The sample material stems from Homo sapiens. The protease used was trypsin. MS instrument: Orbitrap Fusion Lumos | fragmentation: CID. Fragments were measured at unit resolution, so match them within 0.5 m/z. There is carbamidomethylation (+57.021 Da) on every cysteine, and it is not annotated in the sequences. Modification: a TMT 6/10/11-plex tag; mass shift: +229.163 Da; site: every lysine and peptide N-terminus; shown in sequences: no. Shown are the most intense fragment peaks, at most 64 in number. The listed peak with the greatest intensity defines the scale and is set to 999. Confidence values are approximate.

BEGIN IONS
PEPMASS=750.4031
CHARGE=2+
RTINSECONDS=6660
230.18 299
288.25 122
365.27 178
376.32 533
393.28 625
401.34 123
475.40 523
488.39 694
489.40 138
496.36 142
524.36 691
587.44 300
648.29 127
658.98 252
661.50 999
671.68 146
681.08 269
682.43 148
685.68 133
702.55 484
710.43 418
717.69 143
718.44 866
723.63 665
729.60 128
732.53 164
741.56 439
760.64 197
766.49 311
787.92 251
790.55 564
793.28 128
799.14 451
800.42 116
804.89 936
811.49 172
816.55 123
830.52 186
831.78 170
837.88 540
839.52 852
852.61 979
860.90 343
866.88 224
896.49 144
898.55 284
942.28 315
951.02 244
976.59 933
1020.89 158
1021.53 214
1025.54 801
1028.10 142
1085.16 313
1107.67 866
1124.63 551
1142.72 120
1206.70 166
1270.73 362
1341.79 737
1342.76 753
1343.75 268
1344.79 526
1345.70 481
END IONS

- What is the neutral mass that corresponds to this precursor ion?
  1498.792 Da [(m/z − 1.00728) × 2].

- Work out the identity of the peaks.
  376.32 is y1; 475.40 is y2; 661.50 is y4; 790.55 is y5; 976.59 is y6; 1107.67 is y7; 393.28 is b1; 524.36 is b2; 710.43 is b3; 839.52 is b4; 896.49 is b5; 1025.54 is b6; 1124.63 is b7; 365.27 is a1; 496.36 is a2; 682.43 is a3; 811.49 is a4; 741.56 is parent-H2O++

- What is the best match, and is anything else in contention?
  YMWEGEVK (high, 99%)

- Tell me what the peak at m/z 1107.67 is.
  You are looking at y7 at m/z 1107.67, which corresponds to the last 7 residues (MWEGEVK), charge 1+.

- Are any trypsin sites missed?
  The peptide contains none.